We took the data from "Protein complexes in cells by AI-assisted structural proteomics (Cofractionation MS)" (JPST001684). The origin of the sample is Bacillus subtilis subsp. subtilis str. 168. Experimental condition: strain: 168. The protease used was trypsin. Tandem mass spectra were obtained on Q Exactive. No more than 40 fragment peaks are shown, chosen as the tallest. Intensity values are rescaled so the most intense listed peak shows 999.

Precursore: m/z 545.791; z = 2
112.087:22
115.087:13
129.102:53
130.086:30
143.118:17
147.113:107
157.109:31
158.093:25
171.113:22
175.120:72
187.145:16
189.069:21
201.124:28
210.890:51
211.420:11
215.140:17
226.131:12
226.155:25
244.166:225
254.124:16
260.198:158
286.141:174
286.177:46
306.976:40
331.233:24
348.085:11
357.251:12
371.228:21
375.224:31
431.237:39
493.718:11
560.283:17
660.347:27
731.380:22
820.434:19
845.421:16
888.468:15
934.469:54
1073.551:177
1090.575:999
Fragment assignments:
112.087  immonium R-NH3
157.109  y1-H2O
158.093  y1-NH3
175.120  y1
254.124  b2-NH3
431.237  y4
560.283  y5
660.347  b5
731.380  b6
820.434  y7
845.421  b7
934.469  y8
1090.575  precursor
Candidates, best first:
* RNFIEANAR [90%]
Molecular formula: C46H75N17O14
Calculated mass: 1089.5679 Da
Share of listed intensity explained: 50%
Bonds covered: 7 of 8
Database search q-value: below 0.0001
Measured neutral mass: 1089.567 Da